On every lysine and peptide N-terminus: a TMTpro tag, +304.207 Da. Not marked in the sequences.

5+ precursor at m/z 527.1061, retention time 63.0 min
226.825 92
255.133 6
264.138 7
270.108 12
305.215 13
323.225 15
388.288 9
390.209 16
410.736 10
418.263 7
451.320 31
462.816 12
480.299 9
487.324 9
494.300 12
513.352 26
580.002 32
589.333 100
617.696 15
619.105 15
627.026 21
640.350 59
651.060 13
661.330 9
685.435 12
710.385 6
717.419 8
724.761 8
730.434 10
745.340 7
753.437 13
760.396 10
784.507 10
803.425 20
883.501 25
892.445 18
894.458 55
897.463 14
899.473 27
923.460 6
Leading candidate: RLMDKVENGNIILHTNR
ID confidence: confident
Modifications: only the fixed ones
Formula: C101[13C]14H197N31[15N]4O32S
Calculated mass: 2630.4936 Da
Precursor mass error: +0.2 ppm
Matched intensity: 39%
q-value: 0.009
Neutral mass: 2630.494 Da
Order not fixed by the main ion series: R1-D4, V6-E7, N8-N10, T15-R17
Identified fragments: 255.133 is y_4-H2O 2+ | 264.138 is y_4 2+ | 305.215 is cleaved tag | 390.209 is y_3 | 410.736 is b_4 2+ | 418.263 is b_5 3+ | 494.300 is b_7 3+ | 589.333 is b_10 3+ | 627.026 is b_11 3+ | 640.350 is y_5 | 753.437 is y_6 | 803.425 is b_4-NH3 | 883.501 is b_10 2+

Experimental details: Peptides were produced with trypsin as the protease. Spectra were acquired on Orbitrap Fusion Lumos.